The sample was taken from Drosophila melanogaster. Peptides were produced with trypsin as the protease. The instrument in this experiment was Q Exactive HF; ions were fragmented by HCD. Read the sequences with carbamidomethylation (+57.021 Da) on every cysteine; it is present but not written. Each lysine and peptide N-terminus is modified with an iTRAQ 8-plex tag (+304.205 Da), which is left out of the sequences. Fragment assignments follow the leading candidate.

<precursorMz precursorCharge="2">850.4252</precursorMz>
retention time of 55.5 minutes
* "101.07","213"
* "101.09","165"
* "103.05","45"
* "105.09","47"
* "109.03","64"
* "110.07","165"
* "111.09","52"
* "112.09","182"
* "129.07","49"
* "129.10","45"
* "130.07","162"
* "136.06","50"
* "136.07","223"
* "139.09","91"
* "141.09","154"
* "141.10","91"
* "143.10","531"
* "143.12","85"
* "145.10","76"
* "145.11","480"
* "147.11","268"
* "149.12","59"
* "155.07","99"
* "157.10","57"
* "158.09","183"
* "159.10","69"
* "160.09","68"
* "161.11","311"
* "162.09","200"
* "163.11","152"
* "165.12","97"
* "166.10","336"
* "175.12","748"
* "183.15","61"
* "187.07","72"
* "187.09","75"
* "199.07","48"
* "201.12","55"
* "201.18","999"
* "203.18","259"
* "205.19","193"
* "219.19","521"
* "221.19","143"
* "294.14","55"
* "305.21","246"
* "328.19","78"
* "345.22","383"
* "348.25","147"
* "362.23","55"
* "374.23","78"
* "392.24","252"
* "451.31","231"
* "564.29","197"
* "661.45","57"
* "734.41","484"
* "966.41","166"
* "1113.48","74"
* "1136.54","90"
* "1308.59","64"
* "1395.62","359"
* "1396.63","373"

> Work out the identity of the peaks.
y1 at 175.12 | y3 at 345.22 | y6 at 734.41 | y10 at 1136.54 | y12 at 1308.59 | b1 at 392.24 | b3 at 564.29 | b7 at 966.41 | b8 at 1113.48 | y1-NH3 at 158.09 | y3-NH3 at 328.19 | imm R-NH3 at 112.09 | cleaved tag at 305.21

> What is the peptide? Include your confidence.
SGDTADDFIEGLR
Confidence in the match: 0.99
Other possibilities: none in contention

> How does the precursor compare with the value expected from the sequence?
The calculated m/z is 850.4257, so the error is -0.5 ppm.